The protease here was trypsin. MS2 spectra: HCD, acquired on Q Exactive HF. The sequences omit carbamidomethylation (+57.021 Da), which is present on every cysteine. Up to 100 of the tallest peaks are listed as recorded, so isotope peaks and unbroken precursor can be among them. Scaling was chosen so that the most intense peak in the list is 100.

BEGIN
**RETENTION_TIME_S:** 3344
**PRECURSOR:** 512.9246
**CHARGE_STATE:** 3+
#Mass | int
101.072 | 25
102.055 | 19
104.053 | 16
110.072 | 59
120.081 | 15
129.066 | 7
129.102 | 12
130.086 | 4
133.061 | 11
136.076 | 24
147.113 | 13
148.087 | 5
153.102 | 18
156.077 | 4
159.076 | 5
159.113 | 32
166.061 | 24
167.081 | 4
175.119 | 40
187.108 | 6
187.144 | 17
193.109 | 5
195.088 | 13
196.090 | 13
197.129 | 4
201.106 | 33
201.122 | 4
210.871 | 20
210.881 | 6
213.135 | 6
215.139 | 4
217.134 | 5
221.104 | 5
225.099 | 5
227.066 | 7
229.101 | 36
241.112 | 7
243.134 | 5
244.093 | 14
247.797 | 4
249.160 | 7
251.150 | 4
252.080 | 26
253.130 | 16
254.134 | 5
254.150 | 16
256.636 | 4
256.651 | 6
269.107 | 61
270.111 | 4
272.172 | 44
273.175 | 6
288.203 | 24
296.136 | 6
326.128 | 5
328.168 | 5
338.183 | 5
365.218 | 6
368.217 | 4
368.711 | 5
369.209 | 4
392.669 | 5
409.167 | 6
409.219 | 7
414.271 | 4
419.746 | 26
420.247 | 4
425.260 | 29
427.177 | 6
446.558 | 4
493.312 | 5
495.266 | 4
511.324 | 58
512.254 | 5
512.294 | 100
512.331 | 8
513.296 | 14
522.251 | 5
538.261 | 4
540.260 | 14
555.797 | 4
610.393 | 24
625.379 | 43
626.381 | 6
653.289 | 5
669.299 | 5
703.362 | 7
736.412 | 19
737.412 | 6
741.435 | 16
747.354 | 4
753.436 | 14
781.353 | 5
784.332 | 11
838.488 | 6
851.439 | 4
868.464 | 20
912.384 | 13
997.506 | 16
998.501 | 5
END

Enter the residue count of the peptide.
The peptide is 13 residues long.

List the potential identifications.
MHGTLEDQLSHLR
Reliability: very strong

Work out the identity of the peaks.
b2 (269.107); imm. H (110.072); y5 (625.379); y1 (175.119); y3 (425.260); imm. Q (101.072); y2 (288.203); y7 (868.464); y6-NH3 (736.412); imm. E (102.055); y8 (997.506); imm. M (104.053); y6 (753.436); b5 (540.260); b8 (912.384); b7 (784.332); a2 (241.112); internal-HGTL (409.219); y12++ (703.362); b4-H2O (409.167); internal-HGT (296.136); y5 isotope (626.381); y3++ (213.135); y6-NH3 isotope (737.412); b4 (427.177); y4++ (256.651); b7++ (392.669); y8 isotope (998.501); b6 (669.299); internal-LSH (338.183); y6-NH3++ (368.711); b3 (326.128); b5-H2O (522.251); y6-H2O++ (368.217); y4-NH3 (495.266); y9++ (555.797); y7-NH3 (851.439); y6-NH3++ isotope (369.209); b2 isotope (270.111)

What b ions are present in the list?
b2, b3, b4, b5, b6, b7 and b8.

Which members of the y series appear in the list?
y1, y2, y3, y4, y5, y6, y7, y8, y9 and y12.